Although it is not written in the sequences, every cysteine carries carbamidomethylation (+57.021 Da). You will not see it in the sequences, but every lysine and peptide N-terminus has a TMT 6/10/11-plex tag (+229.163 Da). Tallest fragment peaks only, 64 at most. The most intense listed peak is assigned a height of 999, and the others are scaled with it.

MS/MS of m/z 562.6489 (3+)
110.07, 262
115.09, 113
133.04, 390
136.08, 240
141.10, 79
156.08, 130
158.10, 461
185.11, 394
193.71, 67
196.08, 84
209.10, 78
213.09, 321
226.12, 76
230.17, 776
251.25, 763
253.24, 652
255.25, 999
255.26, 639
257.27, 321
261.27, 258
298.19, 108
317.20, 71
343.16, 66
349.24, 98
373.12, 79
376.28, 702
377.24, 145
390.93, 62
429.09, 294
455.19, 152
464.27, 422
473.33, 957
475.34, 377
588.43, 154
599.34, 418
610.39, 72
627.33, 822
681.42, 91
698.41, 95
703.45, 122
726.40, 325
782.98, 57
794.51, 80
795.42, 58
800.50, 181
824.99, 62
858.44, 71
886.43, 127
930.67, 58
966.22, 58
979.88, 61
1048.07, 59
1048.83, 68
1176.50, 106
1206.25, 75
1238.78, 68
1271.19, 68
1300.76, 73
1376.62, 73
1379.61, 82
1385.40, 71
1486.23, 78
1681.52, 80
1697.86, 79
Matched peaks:
* 376.28 = y1
* 475.34 = y2
* 588.43 = y3
* 703.45 = y4
* 800.50 = y5
* 377.24 = b1
* 464.27 = b2
* 627.33 = b3
* 726.40 = b4
* 886.43 = b5
* 349.24 = a1
* 599.34 = a3
* 698.41 = a4
* 858.44 = a5
* 373.12 = CPD internal
* 133.04 = imm C(cam)
* 136.08 = imm Y
* 230.17 = cleaved tag
Match: FSYVCPDLVK, 99%
Theoretical neutral mass: 1684.9264 Da | Bonds covered: 9 of 9 | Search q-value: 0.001 | Observed mass: 1684.925 Da

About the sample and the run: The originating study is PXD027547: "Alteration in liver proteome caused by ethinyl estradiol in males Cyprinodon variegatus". The sample derives from Cyprinodon variegatus. Sample details: run type: fraction series; material: liver; sex: male; TMT mix: 5 ethinyl estradiol 100 ng/L pools and 5 solvent control (DMSO) pools; time: 7 days exposure. Digest: trypsin. The spectra were recorded on LTQ Orbitrap Elite.